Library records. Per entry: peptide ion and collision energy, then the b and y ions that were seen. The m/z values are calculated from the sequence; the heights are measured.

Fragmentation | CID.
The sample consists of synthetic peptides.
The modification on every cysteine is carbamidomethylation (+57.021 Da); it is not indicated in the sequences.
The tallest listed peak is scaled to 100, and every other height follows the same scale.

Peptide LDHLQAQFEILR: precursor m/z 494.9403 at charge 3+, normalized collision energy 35
677.398, 100% "y5"
403.711, 78% "b7^2"
530.330, 62% "y4"
678.357, 52% "b6"
401.287, 46% "y3"
477.246, 34% "b8^2"
541.767, 31% "b9^2"
339.203, 26% "y5^2"
339.682, 26% "b6^2"
806.416, 26% "b7"
607.320, 20% "b5"
438.751, 13% "y7^2"
805.457, 6% "y6"
953.484, 4% "b8"
175.119, 4% "y1"
479.261, 3% "b4"
366.177, 3% "b3"
304.164, 3% "b5^2"
654.851, 3% "b11^2"
502.780, 2% "y8^2"
876.494, 2% "y7"
559.322, 2% "y9^2"
1082.526, 2% "b9"
685.365, 2% "y11^2"
183.592, 1% "b3^2"
627.851, 1% "y10^2"
229.118, 1% "b2"
1195.611, 1% "b10"
240.134, 1% "b4^2"
144.605, 1% "y2^2"
1117.636, 1% "y9"

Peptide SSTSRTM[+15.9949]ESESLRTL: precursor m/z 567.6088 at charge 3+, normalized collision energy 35
763.878, 100% "y13^2"
589.367, 48% "y5"
713.354, 35% "y12^2"
502.335, 23% "y4"
718.409, 21% "y6"
785.362, 19% "b14^2"
734.838, 18% "b13^2"
389.251, 13% "y3"
600.246, 13% "b11^2"
492.209, 13% "b9^2"
591.787, 11% "y10^2"
805.441, 10% "y7"
448.693, 9% "b8^2"
807.394, 6% "y14^2"
519.252, 6% "b5"
934.484, 5% "y8"
541.263, 5% "y9^2"
656.788, 5% "b12^2"
233.150, 4% "y2"
767.335, 4% "b7"
669.838, 4% "y11^2"
403.224, 3% "y7^2"
896.378, 3% "b8"
175.071, 3% "b2"
467.746, 3% "y8^2"
620.300, 2% "b6"
384.171, 2% "b7^2"
295.187, 2% "y5^2"
359.708, 2% "y6^2"
983.410, 2% "b9"
1112.452, 1% "b10"
276.119, 1% "b3"
363.151, 1% "b4"
260.130, 1% "b5^2"
195.129, 1% "y3^2"
1182.567, 1% "y10"
1199.484, 1% "b11"

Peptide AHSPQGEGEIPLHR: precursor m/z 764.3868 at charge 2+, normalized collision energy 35
1232.638, 100% "y11"
660.339, 89% "y12^2"
522.315, 69% "y4"
1006.459, 49% "b10"
1353.655, 30% "b13"
616.823, 29% "y11^2"
1007.527, 27% "y9"
821.463, 27% "y7"
707.311, 26% "b7"
1319.670, 24% "y12"
635.399, 24% "y5"
296.135, 19% "b3"
893.375, 12% "b9"
568.296, 12% "y10^2"
521.247, 7% "b5"
1216.596, 6% "b12"
950.505, 6% "y8"
677.331, 5% "b13^2"
1135.585, 4% "y10"
578.268, 4% "b6"
312.178, 4% "y2"
552.259, 3% "b11^2"
504.267, 3% "y9^2"
393.188, 2% "b4"
503.733, 2% "b10^2"
1103.512, 2% "b11"
425.262, 1% "y3"
411.235, 1% "y7^2"
354.159, 1% "b7^2"
447.191, 1% "b9^2"

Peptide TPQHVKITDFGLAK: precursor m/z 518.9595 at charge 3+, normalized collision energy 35
614.856, 100% "y11^2"
751.398, 89% "y7"
678.885, 68% "y12^2"
727.412, 65% "y13^2"
510.777, 64% "b9^2"
535.324, 61% "y5"
650.351, 51% "y6"
453.264, 50% "b8^2"
496.792, 44% "y9^2"
402.740, 41% "b7^2"
864.483, 41% "y8"
346.198, 34% "b6^2"
691.389, 33% "b6"
563.294, 32% "b5"
704.883, 31% "b13^2"
388.255, 29% "y4"
546.327, 28% "y10^2"
432.745, 21% "y8^2"
464.225, 16% "b4"
199.108, 11% "b2"
584.311, 10% "b10^2"
612.822, 7% "b11^2"
376.203, 6% "y7^2"
992.578, 6% "y9"
804.473, 5% "b7"
218.150, 4% "y2"
331.234, 3% "y3"
327.166, 2% "b3"
1091.646, 2% "y10"
268.166, 2% "y5^2"
905.520, 2% "b8"
1020.547, 1% "b9"
147.113, 1% "y1"
282.150, 1% "b5^2"
325.679, 1% "y6^2"
232.616, 1% "b4^2"
1167.616, 1% "b10"
166.121, 1% "y3^2"
1224.637, 1% "b11"

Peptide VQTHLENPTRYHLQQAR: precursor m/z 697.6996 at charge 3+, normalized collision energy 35
932.482, 100% "y15^2"
813.429, 43% "y13^2"
881.958, 41% "y14^2"
756.887, 37% "y12^2"
588.810, 28% "b10^2"
635.344, 15% "y10^2"
692.366, 12% "y11^2"
670.341, 10% "b11^2"
579.325, 7% "b5"
795.413, 4% "b13^2"
502.273, 4% "y4"
915.480, 4% "y7"
958.990, 4% "b16^2"
738.871, 4% "b12^2"
822.410, 4% "b7"
466.241, 3% "b4"
708.367, 3% "b6"
228.134, 2% "b2"
996.512, 2% "y16^2"
752.416, 2% "y6"
536.294, 2% "y8^2"
919.463, 2% "b8"
329.182, 2% "b3"
859.442, 1% "b14^2"
458.243, 1% "y7^2"
586.818, 1% "y9^2"
374.215, 1% "y3"
460.235, 1% "b8^2"
246.156, 1% "y2"
376.712, 1% "y6^2"
308.182, 1% "y5^2"
1020.511, 1% "b9"
1176.612, 1% "b10"
1339.675, 1% "b11"
1071.581, 1% "y8"
1269.681, 1% "y10"
1172.628, 1% "y9"
1383.724, 1% "y11"
290.166, 1% "b5^2"

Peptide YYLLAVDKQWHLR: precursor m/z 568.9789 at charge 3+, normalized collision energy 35
689.901, 100% "y11^2"
633.359, 23% "y10^2"
327.134, 17% "b2"
771.433, 14% "y12^2"
541.299, 12% "y8^2"
440.218, 10% "b3"
434.251, 7% "y6^2"
576.817, 7% "y9^2"
491.764, 5% "y7^2"
611.341, 4% "y4"
425.262, 3% "y3"
739.400, 3% "y5"
553.302, 3% "b4"
624.339, 2% "b5"
288.203, 1% "y2"
838.435, 1% "b7"
723.408, 1% "b6"
867.495, 1% "y6"
483.768, 1% "b8^2"
709.367, 1% "b11^2"
547.798, 1% "b9^2"
765.909, 1% "b12^2"
982.522, 1% "y7"
175.119, 1% "y1"
370.204, 1% "y5^2"
306.174, 1% "y4^2"
966.529, 1% "b8"
1094.588, 1% "b9"
213.135, 1% "y3^2"
1081.590, 1% "y8"
1280.667, 1% "b10"
1152.627, 1% "y9"

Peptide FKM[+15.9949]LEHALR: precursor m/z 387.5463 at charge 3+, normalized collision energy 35
443.234, 100% "y7^2"
359.240, 54% "y3"
507.282, 54% "y8^2"
496.299, 31% "y4"
248.653, 30% "y4^2"
401.699, 29% "b6^2"
276.171, 19% "b2"
288.203, 16% "y2"
369.716, 16% "y6^2"
333.170, 13% "b5^2"
625.342, 10% "y5"
437.218, 9% "b7^2"
175.119, 7% "y1"
423.206, 5% "b3"
665.333, 5% "b5"
313.174, 4% "y5^2"
536.290, 3% "b4"
738.426, 2% "y6"
493.760, 1% "b8^2"
885.461, 1% "y7"
268.649, 1% "b4^2"
212.107, 1% "b3^2"
802.392, 1% "b6"
180.124, 1% "y3^2"
138.589, 1% "b2^2"
144.605, 1% "y2^2"
873.429, 1% "b7"
986.513, 1% "b8"

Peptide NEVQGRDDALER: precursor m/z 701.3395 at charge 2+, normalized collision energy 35
914.396, 100% "b8"
488.283, 90% "y4"
579.797, 67% "y10^2"
603.310, 39% "y5"
799.369, 34% "b7"
1227.560, 31% "b11"
684.342, 14% "b6"
1098.517, 11% "b10"
718.337, 9% "y6"
985.433, 7% "b9"
343.161, 6% "b3"
244.093, 5% "b2"
644.318, 4% "y11^2"
471.220, 3% "b4"
530.263, 3% "y9^2"
417.246, 3% "y3"
466.233, 3% "y8^2"
304.162, 2% "y2"
400.188, 1% "b7^2"
931.459, 1% "y8"
437.723, 1% "y7^2"
457.702, 1% "b8^2"
614.284, 1% "b11^2"
493.220, 1% "b9^2"
342.675, 1% "b6^2"
528.241, 1% "b5"
1059.518, 1% "y9"
1158.586, 1% "y10"
874.438, 1% "y7"
359.672, 1% "y6^2"

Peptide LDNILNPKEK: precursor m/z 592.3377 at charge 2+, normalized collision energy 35
728.430, 100% "y6"
478.282, 73% "y8^2"
615.346, 49% "y5"
501.303, 44% "y4"
343.161, 25% "b3"
456.245, 21% "b4"
535.796, 20% "y9^2"
955.557, 13% "y8"
841.514, 12% "y7"
1037.563, 11% "b9"
569.329, 11% "b5"
683.372, 10% "b6"
229.118, 6% "b2"
276.155, 4% "y2"
404.250, 3% "y3"
908.520, 3% "b8"
1070.584, 2% "y9"
421.261, 1% "y7^2"
519.285, 1% "b9^2"
454.764, 1% "b8^2"
308.177, 1% "y5^2"
364.719, 1% "y6^2"
780.425, 1% "b7"

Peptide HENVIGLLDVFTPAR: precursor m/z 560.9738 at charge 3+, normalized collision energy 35
545.798, 100% "b10^2"
591.325, 67% "y5"
619.332, 52% "b11^2"
669.856, 46% "b12^2"
444.257, 42% "y4"
343.209, 27% "y3"
763.410, 24% "b7"
438.751, 23% "b8^2"
991.521, 18% "b9"
805.420, 16% "y7"
496.264, 14% "b9^2"
382.208, 14% "b7^2"
593.304, 9% "b5"
650.326, 7% "b6"
690.393, 7% "y6"
876.494, 4% "b8"
345.700, 3% "y6^2"
1090.589, 3% "b10"
480.220, 3% "b4"
459.756, 3% "y8^2"
718.383, 2% "b13^2"
325.666, 2% "b6^2"
544.809, 2% "y10^2"
403.214, 2% "y7^2"
516.298, 2% "y9^2"
918.504, 1% "y8"
175.119, 1% "y1"
296.166, 1% "y5^2"
753.901, 1% "b14^2"
601.351, 1% "y11^2"
381.152, 1% "b3"
246.156, 1% "y2"
267.109, 1% "b2"
1088.610, 1% "y10"
222.632, 1% "y4^2"
240.614, 1% "b4^2"
772.428, 1% "y14^2"
172.108, 1% "y3^2"

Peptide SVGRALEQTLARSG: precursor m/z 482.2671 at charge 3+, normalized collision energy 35
390.210, 100% "y4"
629.847, 89% "y12^2"
528.296, 88% "b10^2"
503.294, 33% "y5"
471.754, 27% "b9^2"
431.225, 25% "y8^2"
604.341, 24% "y6"
421.230, 17% "b8^2"
187.108, 16% "b2"
641.865, 15% "b12^2"
357.201, 14% "b7^2"
713.394, 11% "b7"
679.381, 10% "y13^2"
584.352, 9% "b6"
366.704, 8% "y7^2"
319.172, 7% "y3"
942.500, 4% "b9"
732.400, 4% "y7"
841.453, 4% "b8"
302.674, 4% "y6^2"
252.150, 3% "y5^2"
400.230, 3% "b4"
685.381, 3% "b13^2"
563.814, 3% "b11^2"
292.679, 2% "b6^2"
163.071, 2% "y2"
523.285, 1% "y10^2"
861.442, 1% "y8"
244.129, 1% "b3"
601.336, 1% "y11^2"
160.090, 1% "y3^2"
195.608, 1% "y4^2"
236.137, 1% "b5^2"

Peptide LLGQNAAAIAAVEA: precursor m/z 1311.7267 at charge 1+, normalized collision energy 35
1093.636, 100% "b12"
1222.679, 71% "b13"
994.568, 33% "b11"
852.494, 24% "b9"
923.531, 21% "b10"
739.410, 12% "b8"
668.373, 3% "b7"
597.336, 2% "b6"
1085.559, 2% "y12"
1198.643, 1% "y13"
526.298, 1% "b5"
573.324, 1% "y6"
1028.537, 1% "y11"
715.398, 1% "y8"
412.255, 1% "b4"
786.436, 1% "y9"
460.240, 1% "y5"
900.479, 1% "y10"
389.203, 1% "y4"
644.361, 1% "y7"

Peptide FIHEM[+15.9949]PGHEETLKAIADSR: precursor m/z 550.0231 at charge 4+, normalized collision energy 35
645.980, 100% "b17^3"
646.311, 100% "y17^3"
262.151, 58% "y2"
448.215, 18% "y4"
632.336, 15% "y6"
783.375, 13% "b13^2"
719.327, 13% "b12^2"
561.299, 10% "y5"
662.785, 8% "b11^2"
685.357, 7% "y12^2"
398.219, 7% "b3"
762.394, 6% "y14^2"
612.261, 5% "b10^2"
616.828, 5% "y11^2"
527.261, 5% "b4"
483.219, 4% "b8^2"
261.160, 4% "b2"
377.178, 4% "y3"
684.006, 4% "y18^3"
674.297, 4% "b5"
487.785, 3% "y9^2"
583.959, 3% "b15^3"
414.689, 3% "b7^2"
607.638, 2% "b16^3"
760.431, 2% "y7"
522.585, 2% "b13^3"
316.672, 2% "y6^2"
380.719, 2% "y7^2"
713.868, 2% "y13^2"
818.893, 2% "b14^2"
437.261, 1% "y8^2"
281.153, 1% "y5^2"
264.134, 1% "b4^2"
771.349, 1% "b6"
828.371, 1% "b7"
175.119, 1% "y1"
557.610, 1% "y15^3"
835.912, 1% "y15^2"
476.248, 1% "y13^3"
965.430, 1% "b8"
408.510, 1% "b10^3"
900.433, 1% "y16^2"
291.843, 1% "y8^3"
442.192, 1% "b11^3"
873.515, 1% "y8"
1437.647, 1% "b12"
337.652, 1% "b5^2"
411.554, 1% "y11^3"
368.540, 1% "y10^3"
322.481, 1% "b8^3"
875.435, 1% "b15^2"
365.496, 1% "b9^3"
254.149, 1% "y7^3"
189.093, 1% "y3^2"
1324.563, 1% "b11"
1094.472, 1% "b9"
1025.505, 1% "y18^2"
1223.515, 1% "b10"
968.467, 1% "b17^2"
968.963, 1% "y17^2"

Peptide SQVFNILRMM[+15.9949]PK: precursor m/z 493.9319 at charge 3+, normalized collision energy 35
632.849, 100% "y10^2"
583.315, 33% "y9^2"
216.098, 25% "b2"
315.166, 6% "b3"
509.780, 3% "y8^2"
689.362, 3% "b6"
391.201, 2% "y3"
576.278, 2% "b5"
462.235, 1% "b4"
696.878, 1% "y11^2"
396.217, 1% "y6^2"
479.777, 1% "b8^2"
452.759, 1% "y7^2"
522.241, 1% "y4"
244.166, 1% "y2"
339.675, 1% "y5^2"
802.446, 1% "b7"
147.113, 1% "y1"
667.341, 1% "b11^2"
678.343, 1% "y5"
196.104, 1% "y3^2"
1018.554, 1% "y8"
791.427, 1% "y6"
904.511, 1% "y7"
1089.587, 1% "b9"